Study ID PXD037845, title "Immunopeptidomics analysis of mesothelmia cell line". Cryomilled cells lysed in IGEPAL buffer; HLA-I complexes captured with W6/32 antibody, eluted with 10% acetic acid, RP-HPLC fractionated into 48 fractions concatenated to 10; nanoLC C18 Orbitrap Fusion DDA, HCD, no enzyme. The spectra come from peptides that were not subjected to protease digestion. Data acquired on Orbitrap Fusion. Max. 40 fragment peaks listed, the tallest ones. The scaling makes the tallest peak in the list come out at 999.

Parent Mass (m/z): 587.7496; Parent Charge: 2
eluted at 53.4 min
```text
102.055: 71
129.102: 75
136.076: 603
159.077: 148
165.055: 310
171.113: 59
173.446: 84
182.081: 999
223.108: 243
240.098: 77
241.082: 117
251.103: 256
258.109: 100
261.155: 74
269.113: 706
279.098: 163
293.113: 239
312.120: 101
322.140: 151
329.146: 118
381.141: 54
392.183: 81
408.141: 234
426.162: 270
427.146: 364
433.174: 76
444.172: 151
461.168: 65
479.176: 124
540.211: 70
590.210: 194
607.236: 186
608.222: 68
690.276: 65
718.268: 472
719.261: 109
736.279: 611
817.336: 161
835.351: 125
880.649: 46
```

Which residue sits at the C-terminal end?
Y, tyrosine.

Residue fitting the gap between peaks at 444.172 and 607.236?
The separation is 163.064, consistent with tyrosine (Y) at residue mass 163.063.

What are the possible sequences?
QEADYEVASY
ID confidence: very strong, 99%
Other possibilities: none found

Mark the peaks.
182.08: y1; 269.11: y2; 258.11: b2; 329.15: b3; 444.17: b4; 607.24: b5; 736.28: b6; 835.35: b7; 251.10: y2-18; 322.14: y3-18; 240.10: b2-18; 241.08: b2-17; 312.12: b3-17; 426.16: b4-18; 427.15: b4-17; 590.21: b5-17; 718.27: b6-18; 817.34: b7-18; 159.08: AS internal; 171.11: VA internal; 279.10: DY internal; 293.11: YE internal; 392.18: YEV internal; 408.14: DYE internal; 479.18: EADY internal; 102.06: immonium E; 136.08: immonium Y

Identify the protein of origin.
Constitutive coactivator of peroxisome proliferator-activated receptor gamma (FAM120B, Q96EK7), residues 157 to 166.